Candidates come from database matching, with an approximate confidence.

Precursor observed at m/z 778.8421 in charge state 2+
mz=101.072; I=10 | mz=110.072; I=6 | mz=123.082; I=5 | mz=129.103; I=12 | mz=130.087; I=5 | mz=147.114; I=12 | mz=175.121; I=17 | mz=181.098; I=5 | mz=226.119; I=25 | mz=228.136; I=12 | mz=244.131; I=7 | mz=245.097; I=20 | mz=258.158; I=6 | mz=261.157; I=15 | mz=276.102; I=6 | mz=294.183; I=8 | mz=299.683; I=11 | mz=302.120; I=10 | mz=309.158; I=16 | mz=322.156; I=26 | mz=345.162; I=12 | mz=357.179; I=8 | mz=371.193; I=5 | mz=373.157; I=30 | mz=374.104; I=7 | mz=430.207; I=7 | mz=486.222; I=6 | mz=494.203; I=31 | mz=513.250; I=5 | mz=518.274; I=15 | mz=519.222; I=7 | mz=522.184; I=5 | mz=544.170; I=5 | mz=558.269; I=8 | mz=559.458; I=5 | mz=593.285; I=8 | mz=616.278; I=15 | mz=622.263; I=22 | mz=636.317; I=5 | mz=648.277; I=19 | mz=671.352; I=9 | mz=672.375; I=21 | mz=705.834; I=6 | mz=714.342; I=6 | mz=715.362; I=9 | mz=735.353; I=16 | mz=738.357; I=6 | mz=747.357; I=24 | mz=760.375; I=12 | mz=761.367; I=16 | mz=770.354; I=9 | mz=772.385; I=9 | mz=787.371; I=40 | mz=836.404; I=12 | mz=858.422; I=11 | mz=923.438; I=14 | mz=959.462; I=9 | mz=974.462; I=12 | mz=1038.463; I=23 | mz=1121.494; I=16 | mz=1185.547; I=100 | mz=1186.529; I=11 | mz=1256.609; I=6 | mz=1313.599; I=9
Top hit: GSVQM[+15.9949]DSTLQGDM[+15.9949]R [0.99]
PTMs: oxidation on M5 and oxidation on M13 | Calculated monoisotopic mass: 1555.6607 Da | Matched intensity: 33% | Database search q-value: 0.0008 | Protein: Eukaryotic translation initiation factor 2D (EIF2D, P41214) | Protein positions: 203-216 | Neutral mass: 1555.670 Da
Ion assignments:
y4	494.203
y2	322.156
b3-H2O	226.119
y9	1038.463
y5	622.263
y11-H2O 2+	648.277
y1	175.121
y10-CH4SO	1121.494
y6	735.353
y8	923.438
y7	836.404
y9-CH4SO	974.462
Q immonium	101.072
y6-CH4SO	671.352
y5-CH4SO	558.269
y4-CH4SO	430.207
b5	519.222
b3	244.131
y2-CH4SO	258.158
Further peaks fit a co-eluting peptide: M[+15.9949]PGAPETAPGDGAGASR/2 at m/z 779.36, with b2 245.097, b3 302.120, b4 373.157, y6 518.274, y11 959.462

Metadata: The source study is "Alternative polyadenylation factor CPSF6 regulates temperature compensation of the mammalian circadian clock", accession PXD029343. Derived from Homo sapiens. The sample: strain: U-2 OS; material: cells. Peptides were generated by digestion with trypsin. Fragmentation: HCD; instrument: Q Exactive HF.